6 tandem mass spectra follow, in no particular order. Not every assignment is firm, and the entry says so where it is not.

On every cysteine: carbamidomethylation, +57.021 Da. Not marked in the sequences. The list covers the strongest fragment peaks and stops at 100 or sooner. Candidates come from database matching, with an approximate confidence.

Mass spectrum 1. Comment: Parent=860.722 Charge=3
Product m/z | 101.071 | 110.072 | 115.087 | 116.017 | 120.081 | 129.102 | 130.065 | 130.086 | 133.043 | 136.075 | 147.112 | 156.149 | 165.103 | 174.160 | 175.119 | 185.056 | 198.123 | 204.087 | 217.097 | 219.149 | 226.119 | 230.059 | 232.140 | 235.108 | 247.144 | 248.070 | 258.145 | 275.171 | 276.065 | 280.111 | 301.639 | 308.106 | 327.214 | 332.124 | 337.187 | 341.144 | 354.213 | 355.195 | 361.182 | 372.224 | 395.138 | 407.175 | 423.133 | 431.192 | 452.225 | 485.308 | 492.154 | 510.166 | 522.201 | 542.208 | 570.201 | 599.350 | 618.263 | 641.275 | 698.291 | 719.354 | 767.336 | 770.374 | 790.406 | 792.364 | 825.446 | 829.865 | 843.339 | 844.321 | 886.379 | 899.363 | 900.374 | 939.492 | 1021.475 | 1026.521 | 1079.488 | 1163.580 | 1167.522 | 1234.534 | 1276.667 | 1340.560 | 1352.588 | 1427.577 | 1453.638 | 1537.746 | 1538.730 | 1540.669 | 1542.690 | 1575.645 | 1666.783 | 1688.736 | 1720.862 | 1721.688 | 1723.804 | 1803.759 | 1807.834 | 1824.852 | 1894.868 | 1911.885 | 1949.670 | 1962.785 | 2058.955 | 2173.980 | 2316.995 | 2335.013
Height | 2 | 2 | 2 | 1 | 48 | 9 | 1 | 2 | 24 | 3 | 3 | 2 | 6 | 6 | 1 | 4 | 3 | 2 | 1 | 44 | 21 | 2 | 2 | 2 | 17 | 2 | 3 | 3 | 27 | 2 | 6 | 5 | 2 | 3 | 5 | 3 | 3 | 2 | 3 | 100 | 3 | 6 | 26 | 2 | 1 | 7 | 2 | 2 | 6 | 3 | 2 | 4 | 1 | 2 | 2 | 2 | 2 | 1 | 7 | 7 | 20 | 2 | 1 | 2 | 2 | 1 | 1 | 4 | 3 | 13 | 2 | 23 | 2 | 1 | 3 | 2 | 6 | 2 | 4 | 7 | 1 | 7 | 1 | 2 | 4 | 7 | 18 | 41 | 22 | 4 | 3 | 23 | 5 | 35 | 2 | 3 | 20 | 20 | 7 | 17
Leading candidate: unidentified

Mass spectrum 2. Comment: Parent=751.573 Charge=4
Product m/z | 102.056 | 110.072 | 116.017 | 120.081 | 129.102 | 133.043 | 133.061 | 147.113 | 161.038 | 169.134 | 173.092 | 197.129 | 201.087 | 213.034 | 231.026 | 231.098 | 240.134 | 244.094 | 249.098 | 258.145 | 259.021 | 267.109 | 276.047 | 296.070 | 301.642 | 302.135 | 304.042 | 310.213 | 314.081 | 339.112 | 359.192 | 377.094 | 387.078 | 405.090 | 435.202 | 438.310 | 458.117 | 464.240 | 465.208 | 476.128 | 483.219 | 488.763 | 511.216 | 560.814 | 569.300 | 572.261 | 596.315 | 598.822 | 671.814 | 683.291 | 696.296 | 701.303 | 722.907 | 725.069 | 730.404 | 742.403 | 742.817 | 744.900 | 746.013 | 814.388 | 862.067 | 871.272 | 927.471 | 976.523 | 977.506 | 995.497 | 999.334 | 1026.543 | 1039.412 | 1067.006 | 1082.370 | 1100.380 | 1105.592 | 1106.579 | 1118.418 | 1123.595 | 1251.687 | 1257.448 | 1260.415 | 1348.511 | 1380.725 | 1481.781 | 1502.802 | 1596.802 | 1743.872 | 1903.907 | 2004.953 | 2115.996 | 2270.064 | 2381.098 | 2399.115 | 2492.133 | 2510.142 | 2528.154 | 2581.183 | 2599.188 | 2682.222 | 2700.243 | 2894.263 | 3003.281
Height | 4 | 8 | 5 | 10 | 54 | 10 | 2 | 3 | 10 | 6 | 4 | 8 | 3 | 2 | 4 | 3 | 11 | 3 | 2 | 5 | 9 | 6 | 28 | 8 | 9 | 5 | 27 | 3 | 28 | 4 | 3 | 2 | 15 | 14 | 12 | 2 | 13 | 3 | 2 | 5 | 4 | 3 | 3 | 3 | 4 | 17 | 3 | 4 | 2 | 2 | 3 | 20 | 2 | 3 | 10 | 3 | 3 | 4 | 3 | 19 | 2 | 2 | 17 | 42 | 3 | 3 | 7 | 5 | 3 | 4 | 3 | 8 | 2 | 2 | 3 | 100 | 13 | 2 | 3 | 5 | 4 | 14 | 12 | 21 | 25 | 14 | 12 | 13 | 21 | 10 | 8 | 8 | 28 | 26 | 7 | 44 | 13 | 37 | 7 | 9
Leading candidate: no reliable match

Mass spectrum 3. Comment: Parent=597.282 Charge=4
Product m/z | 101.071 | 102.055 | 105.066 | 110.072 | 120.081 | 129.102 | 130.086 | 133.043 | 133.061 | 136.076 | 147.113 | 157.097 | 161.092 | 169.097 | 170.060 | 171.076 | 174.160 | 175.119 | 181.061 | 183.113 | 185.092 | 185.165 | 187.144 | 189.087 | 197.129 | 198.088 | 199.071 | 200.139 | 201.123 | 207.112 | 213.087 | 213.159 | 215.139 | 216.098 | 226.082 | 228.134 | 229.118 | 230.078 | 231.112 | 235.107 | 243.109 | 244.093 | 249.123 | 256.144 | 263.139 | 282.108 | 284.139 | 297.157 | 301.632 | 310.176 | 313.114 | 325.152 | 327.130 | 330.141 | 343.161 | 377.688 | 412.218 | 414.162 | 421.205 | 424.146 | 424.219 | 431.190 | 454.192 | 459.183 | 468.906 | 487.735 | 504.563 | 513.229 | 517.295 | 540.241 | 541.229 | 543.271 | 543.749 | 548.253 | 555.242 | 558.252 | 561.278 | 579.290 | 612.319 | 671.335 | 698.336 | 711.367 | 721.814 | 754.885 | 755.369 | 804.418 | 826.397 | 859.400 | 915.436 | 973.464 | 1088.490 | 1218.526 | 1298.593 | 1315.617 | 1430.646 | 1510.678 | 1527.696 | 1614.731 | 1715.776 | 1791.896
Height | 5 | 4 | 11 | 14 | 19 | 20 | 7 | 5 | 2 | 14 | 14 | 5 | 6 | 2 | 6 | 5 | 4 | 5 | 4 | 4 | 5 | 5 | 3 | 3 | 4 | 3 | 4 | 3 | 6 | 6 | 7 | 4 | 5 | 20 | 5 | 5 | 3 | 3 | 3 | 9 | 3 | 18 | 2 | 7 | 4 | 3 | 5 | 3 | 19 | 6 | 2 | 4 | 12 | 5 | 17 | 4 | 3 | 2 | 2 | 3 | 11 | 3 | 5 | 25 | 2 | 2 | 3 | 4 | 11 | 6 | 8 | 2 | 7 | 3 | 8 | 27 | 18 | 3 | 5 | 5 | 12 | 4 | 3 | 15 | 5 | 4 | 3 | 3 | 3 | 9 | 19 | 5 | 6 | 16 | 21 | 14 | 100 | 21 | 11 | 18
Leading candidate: SQNEVITSPDNLDFQHHNYK (0.99)
Protein: Adipocyte enhancer-binding protein 1 isoform X1 (aebp1.S, A0A1L8GRV7)
Ion assignments: 147.113 y1, 310.176 y2, 424.219 y3, 561.278 y4, 698.336 y5, 826.397 y6, 973.464 y7, 1088.490 y8, 1315.617 y10, 1430.646 y11, 1527.696 y12, 1614.731 y13, 1715.776 y14, 216.098 b2, 330.141 b3, 459.183 b4, 558.252 b5, 671.335 b6, 129.102 y1-H2O, 130.086 y1-NH3, 543.271 y4-H2O, 1298.593 y10-NH3, 1510.678 y12-NH3, 198.088 b2-H2O, 199.071 b2-NH3, 313.114 b3-NH3, 540.241 b5-H2O, 541.229 b5-NH3, 431.190 a4, 157.097 int SP-CO, 161.092 int TS-CO, 171.076 int TS-H2O, 185.092 int SP, 185.165 int VI-CO, 187.144 int IT-CO, 189.087 int TS, 197.129 int IT-H2O, 200.139 int NL-CO, 201.123 int EV-CO, 213.087 int PD, 213.159 int VI, 215.139 int IT, 226.082 int NE-H2O, 228.134 int NL, 229.118 int EV, 230.078 int DN, 243.109 int QN, 244.093 int NE, 325.152 int NEV-H2O, 327.130 int PDN, 343.161 int NEV, 414.162 int SPDN, 555.242 int PDNLD, 101.071 immonium Q, 102.055 immonium E, 110.072 immonium H, 120.081 immonium F, 136.076 immonium Y

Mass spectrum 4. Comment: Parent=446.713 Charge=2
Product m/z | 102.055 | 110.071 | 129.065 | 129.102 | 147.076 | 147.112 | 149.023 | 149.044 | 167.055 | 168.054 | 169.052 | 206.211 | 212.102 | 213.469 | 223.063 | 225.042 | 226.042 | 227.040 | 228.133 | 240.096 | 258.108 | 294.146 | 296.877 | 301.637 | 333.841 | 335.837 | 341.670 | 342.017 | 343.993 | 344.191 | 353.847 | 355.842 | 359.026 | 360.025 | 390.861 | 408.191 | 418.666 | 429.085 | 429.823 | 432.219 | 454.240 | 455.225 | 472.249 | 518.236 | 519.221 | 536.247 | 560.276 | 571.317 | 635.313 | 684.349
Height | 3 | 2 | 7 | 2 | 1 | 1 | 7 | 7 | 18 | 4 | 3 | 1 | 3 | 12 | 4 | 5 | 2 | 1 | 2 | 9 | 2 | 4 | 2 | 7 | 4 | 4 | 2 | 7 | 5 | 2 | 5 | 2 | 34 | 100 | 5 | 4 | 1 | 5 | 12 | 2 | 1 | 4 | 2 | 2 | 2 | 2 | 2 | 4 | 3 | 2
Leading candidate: EQVQNM[Oxidation]K (0.90)
Ion assignments: 147.112 y1, 294.146 y2, 408.191 y3, 536.247 y4, 635.313 y5, 258.108 b2, 129.102 y1-H2O, 344.191 y3-CH4SO, 472.249 y4-CH4SO, 518.236 y4-H2O, 519.221 y4-NH3, 571.317 y5-CH4SO, 240.096 b2-H2O, 102.055 a1

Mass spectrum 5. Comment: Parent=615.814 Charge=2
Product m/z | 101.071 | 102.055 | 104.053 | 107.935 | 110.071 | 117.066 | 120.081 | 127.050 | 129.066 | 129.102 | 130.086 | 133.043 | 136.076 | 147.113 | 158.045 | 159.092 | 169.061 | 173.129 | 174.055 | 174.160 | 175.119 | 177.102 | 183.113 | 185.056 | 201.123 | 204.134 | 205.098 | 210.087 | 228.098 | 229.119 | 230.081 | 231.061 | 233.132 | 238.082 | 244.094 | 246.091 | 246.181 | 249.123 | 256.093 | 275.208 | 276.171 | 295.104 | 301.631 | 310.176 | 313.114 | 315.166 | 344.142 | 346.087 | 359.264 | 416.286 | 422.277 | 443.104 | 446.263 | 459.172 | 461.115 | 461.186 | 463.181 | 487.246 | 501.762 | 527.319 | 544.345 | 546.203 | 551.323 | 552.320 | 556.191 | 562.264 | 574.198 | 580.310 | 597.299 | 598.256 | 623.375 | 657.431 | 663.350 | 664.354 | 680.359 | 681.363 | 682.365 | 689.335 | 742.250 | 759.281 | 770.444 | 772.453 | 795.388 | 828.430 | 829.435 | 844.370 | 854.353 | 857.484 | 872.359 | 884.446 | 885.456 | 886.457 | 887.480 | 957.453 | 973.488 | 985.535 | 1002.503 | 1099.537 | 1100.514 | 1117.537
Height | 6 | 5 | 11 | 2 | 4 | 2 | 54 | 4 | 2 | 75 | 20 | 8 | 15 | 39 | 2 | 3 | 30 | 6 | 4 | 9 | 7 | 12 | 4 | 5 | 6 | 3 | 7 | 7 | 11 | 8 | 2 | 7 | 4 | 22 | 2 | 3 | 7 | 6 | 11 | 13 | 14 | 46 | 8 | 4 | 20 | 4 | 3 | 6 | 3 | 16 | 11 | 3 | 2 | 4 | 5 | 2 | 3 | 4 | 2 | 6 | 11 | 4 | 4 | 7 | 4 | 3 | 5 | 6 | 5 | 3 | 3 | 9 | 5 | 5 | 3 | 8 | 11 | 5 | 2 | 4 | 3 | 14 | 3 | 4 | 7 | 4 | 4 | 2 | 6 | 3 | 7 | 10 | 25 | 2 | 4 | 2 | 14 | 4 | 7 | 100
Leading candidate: IN[Deamidated]DDDLQGLVK (0.99)
Ion assignments: 147.113 y1, 246.181 y2, 359.264 y3, 416.286 y4, 544.345 y5, 657.431 y6, 772.453 y7, 887.480 y8, 1002.503 y9, 501.762 y9^2, 1117.537 y10, 229.119 b2, 344.142 b3, 459.172 b4, 574.198 b5, 872.359 b8, 129.102 y1-H2O, 130.086 y1-NH3, 527.319 y5-NH3, 1099.537 y10-H2O, 1100.514 y10-NH3, 556.191 b5-H2O, 854.353 b8-H2O, 201.123 a2, 546.203 a5, 844.370 a8, 346.087 int N[Deamidated]DD, 461.115 int N[Deamidated]DDD, 101.071 immonium Q

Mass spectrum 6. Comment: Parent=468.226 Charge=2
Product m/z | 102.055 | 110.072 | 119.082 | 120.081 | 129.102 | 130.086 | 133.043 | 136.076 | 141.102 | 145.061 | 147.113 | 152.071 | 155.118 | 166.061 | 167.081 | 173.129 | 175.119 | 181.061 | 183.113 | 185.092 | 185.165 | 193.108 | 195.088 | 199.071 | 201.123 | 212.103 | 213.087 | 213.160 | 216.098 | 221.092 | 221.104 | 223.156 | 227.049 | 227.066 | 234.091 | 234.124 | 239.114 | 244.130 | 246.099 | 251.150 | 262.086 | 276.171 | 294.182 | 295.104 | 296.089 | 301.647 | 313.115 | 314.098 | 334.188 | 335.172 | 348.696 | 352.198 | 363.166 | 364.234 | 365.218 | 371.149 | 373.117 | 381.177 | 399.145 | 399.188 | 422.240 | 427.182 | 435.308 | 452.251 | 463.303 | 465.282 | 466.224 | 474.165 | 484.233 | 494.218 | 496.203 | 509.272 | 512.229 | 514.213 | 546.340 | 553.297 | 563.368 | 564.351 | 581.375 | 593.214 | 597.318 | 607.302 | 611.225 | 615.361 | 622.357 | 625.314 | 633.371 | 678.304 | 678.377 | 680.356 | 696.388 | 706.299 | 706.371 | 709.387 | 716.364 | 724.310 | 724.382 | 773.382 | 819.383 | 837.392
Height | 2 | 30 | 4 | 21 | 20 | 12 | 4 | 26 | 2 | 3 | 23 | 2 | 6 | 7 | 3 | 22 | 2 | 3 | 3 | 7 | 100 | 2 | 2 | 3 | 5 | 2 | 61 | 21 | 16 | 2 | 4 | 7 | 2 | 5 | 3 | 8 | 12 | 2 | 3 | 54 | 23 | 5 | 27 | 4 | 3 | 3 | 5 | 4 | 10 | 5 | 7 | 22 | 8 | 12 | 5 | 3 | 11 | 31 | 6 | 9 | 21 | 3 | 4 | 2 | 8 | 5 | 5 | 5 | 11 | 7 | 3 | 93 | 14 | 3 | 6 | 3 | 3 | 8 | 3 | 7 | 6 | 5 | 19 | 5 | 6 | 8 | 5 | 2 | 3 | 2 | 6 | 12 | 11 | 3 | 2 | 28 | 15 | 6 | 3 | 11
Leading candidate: ED[Dehydrated]SISGAFK (0.45); alternatively E[Dehydrated]DSISGAFK (0.40)
Positional isomers that this scan does not fully resolve.
Ion assignments for the leading candidate: 147.113 y1, 294.182 y2, 365.218 y3, 422.240 y4, 509.272 y5, 622.357 y6, 709.387 y7, 227.066 b2, 314.098 b3, 427.182 b4, 514.213 b5, 129.102 y1-H2O, 130.086 y1-NH3, 276.171 y2-H2O, 296.089 b3-H2O, 496.203 b5-H2O, 102.055 a1, 199.071 a2, 399.188 a4, 216.098 int SGA, 363.166 int SGAF, 120.081 immonium F

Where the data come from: The sample originates from Xenopus laevis. Digestion was done with trypsin. The measurements were made on Q Exactive HF-X. Note that fragments of known charge are reported as if singly charged.